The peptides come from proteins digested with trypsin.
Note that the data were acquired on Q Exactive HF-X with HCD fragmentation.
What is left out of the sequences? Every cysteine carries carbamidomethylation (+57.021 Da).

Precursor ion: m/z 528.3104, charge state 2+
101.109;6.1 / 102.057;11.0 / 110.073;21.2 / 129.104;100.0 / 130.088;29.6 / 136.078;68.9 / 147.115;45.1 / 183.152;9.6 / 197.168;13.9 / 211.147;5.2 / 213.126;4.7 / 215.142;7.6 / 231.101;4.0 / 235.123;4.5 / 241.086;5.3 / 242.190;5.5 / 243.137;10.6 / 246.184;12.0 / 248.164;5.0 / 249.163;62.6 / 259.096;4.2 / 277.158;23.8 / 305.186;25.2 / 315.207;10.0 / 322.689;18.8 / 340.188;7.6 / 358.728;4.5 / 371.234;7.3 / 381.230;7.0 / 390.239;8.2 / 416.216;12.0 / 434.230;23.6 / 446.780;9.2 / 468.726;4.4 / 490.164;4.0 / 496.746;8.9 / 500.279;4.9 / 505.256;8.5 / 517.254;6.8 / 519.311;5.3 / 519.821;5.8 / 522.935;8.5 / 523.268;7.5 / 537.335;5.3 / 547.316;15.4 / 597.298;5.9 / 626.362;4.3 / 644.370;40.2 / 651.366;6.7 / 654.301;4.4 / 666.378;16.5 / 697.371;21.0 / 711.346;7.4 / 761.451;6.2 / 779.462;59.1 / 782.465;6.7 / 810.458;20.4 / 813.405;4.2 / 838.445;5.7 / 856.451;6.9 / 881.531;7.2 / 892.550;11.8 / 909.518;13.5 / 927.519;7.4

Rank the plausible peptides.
{"YLLERPHK": "almost certain"}

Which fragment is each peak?
* 101.109 = imm K
* 102.057 = imm E
* 110.073 = imm H
* 129.104 = y1-18
* 130.088 = y1-17
* 136.078 = imm Y
* 147.115 = y1
* 215.142 = LE-28 internal
* 235.123 = PH internal
* 243.137 = LE internal
* 249.163 = a2
* 277.158 = b2
* 381.230 = y3
* 446.780 = y7^2+
* 519.311 = precursor-18^2+
* 537.335 = y4
* 666.378 = y5
* 761.451 = y6-18
* 779.462 = y6
* 892.550 = y7

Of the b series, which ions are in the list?
b2.

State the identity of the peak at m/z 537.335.
m/z 537.335, ion y4, the last 4 residues (RPHK), charge 1+.

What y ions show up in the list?
y1, y3, y4, y5, y6 and y7.

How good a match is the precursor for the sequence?
The deviation from the calculated m/z of 528.3035 is +13.1 ppm.